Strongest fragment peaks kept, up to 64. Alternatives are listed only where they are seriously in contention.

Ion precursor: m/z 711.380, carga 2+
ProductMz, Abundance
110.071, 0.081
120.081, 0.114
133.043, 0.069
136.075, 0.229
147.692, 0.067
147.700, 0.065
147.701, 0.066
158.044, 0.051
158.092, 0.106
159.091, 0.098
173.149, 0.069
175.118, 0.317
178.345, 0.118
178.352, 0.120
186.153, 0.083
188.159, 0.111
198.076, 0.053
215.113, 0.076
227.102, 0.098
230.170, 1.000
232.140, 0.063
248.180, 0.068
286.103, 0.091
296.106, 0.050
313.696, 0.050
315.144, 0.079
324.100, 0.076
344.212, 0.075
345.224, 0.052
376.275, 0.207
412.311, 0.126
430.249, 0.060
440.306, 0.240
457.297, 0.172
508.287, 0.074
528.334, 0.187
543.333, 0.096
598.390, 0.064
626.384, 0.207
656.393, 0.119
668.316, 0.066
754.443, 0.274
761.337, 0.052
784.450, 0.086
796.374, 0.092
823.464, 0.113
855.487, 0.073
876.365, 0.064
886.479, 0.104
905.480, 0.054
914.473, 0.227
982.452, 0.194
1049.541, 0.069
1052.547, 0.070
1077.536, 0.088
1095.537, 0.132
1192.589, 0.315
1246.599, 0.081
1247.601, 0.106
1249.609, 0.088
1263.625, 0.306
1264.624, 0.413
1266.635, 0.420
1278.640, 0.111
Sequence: (+229.16)-PLWQC(+57.02)YLGR, probability 0.99
Mods: a TMT 6/10/11-plex tag on the N-terminus and carbamidomethylation on C5
Calculated monoisotopic mass: 1420.7488 Da
Share of listed intensity explained: 45%
Cleavages seen: 8 of 8
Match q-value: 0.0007
Residues whose order the peaks leave open: none
Assigned peaks: 133.043 [imm C(cam)], 136.075 [imm Y], 158.092 [y1-17], 159.091 [imm W], 175.118 [y1], 215.113 [y2-17], 230.170 [whole tag], 232.140 [y2], 345.224 [y3], 412.311 [a2], 440.306 [b2], 508.287 [y4], 598.390 [a3], 626.384 [b3], 668.316 [y5], 754.443 [b4], 796.374 [y6], 886.479 [a5], 914.473 [b5], 982.452 [y7], 1049.541 [a6], 1077.536 [b6], 1095.537 [y8]

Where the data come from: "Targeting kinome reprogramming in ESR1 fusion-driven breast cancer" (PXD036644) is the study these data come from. The study covers Homo sapiens and Mus musculus. Sample details: material: patient-derived xenograft tumor; clinical group: ER-positive breast cancer; fraction: 05. The digesting enzyme was trypsin. Run on LTQ Orbitrap, fragmented with HCD.